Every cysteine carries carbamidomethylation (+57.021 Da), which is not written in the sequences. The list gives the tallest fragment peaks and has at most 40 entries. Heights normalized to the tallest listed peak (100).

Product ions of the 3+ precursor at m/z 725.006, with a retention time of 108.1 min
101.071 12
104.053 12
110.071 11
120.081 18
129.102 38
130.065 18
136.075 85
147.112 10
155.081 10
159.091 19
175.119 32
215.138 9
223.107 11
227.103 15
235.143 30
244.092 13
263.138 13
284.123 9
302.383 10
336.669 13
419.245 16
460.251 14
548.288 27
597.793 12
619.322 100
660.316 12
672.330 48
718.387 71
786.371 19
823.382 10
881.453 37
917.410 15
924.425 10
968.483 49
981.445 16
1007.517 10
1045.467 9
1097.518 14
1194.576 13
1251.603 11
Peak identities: y1 +R (175.119), y4 +AVD (460.251), y6 +PD (672.330), y6++ (336.669), y7 +N (786.371), y8 +M (917.410), y9 +Q (1045.467), b2 +VY (263.138), a2 (235.143), internal-PDA (284.123), immonium Q (101.071), immonium M (104.053), immonium Y (136.075), immonium W (159.091)
Best candidate: VYSYSLQWTQMNPDAVDR
Probability correct: 0.90
Close rivals: none in contention
Modifications: none; Chemical formula: C96H141N25O31S; Monoisotopic mass: 2171.9946 Da; Matched intensity: 37%; Order taken from the database: V1-Y2, S3-T9, P13-D14, A15-D17
Likely interfering peptide: VKDSTEYTGPESYVAEMIR (3+), giving y3 (419.245), y4 (548.288), y5 (619.322), b6 (660.316), y6 (718.387), b7 (823.382), y7 (881.453), b8 (924.425), y8 (968.483), b9 (981.445), y9 (1097.518), y10 (1194.576), y11 (1251.603)

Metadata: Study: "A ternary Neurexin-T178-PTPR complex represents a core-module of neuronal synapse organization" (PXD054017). The study covers Mus musculus and Rattus norvegicus. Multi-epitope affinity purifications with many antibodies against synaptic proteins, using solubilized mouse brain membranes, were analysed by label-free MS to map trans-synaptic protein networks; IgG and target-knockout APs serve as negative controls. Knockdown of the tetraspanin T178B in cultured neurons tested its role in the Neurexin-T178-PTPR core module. The sample: material: brain membrane fraction; treatment: none (input membranes); method: Q Exactive HF-X, HCD top25. Enzymatic digestion was performed using trypsin. Precursor fragmentation: HCD.